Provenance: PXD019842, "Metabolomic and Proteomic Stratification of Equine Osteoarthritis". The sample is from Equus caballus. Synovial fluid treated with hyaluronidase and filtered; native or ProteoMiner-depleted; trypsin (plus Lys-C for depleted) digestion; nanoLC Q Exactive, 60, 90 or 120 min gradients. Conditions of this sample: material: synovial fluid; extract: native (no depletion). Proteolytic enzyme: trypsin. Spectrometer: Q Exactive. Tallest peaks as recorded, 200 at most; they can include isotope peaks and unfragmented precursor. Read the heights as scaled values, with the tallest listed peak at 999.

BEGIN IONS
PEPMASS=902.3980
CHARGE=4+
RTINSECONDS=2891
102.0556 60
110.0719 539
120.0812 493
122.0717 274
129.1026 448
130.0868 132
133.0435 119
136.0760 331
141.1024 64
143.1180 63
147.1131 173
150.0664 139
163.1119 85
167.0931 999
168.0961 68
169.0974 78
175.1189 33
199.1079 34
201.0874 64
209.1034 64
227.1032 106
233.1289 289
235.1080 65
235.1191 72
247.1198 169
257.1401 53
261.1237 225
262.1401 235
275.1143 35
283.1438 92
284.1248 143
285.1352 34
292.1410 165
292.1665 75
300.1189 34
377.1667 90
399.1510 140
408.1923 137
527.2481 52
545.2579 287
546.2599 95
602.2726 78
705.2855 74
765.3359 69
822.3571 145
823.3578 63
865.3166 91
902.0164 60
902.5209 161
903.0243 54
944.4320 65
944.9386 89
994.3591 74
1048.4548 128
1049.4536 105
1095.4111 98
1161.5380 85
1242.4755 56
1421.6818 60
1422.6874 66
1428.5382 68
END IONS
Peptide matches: {"H[Carbamidomethyl]PYFYGPELLFHAEEYKADFTEC[Carbamidomethyl]C[Carbamidomethyl]PADDK": "55%", "[Carbamidomethyl]-HPYFYGPELLFHAEEYKADFTEC[Carbamidomethyl]C[Carbamidomethyl]PADDK": "15%"}
Neutral mass: 3605.563 Da
Marked peaks, taking the likeliest candidate: immonium E = 102.0556; immonium H = 110.0719; immonium F = 120.0812; y(1)-H2O = 129.1026; y(1)-NH3 = 130.0868; immonium C(cam) = 133.0435; immonium Y = 136.0760; int(PA-CO) = 141.1024; y(1) = 147.1131; a(1) = 167.0931; a(1) M+1 = 168.0961; int(PA) = 169.0974; int(PE-CO) = 199.1079; int(AE) = 201.0874; int(HA) = 209.1034; int(PE) = 227.1032; int(PY-CO) = 233.1289; int(FH-CO) = 257.1401; int(PY) = 261.1237; y(2) = 262.1401; int(GPE) = 284.1248; int(FH) = 285.1352; b(2) = 292.1410; int(YK) = 292.1665; y(3) = 377.1667; int(PADD) = 399.1510; int(PYF) = 408.1923; y(5)-H2O = 527.2481; y(5) = 545.2579; y(5) M+1 = 546.2599; b(4) = 602.2726; y(6) = 705.2855; b(5) = 765.3359; b(6) = 822.3571; b(6) M+1 = 823.3578; y(7) = 865.3166; b(15)++ = 944.4320; b(15)++ M+1 = 944.9386; y(8) = 994.3591; b(8) = 1048.4548; b(8) M+1 = 1049.4536; y(9) = 1095.4111; b(9) = 1161.5380; y(10) = 1242.4755; b(11) = 1421.6818; b(11) M+1 = 1422.6874; y(12) = 1428.5382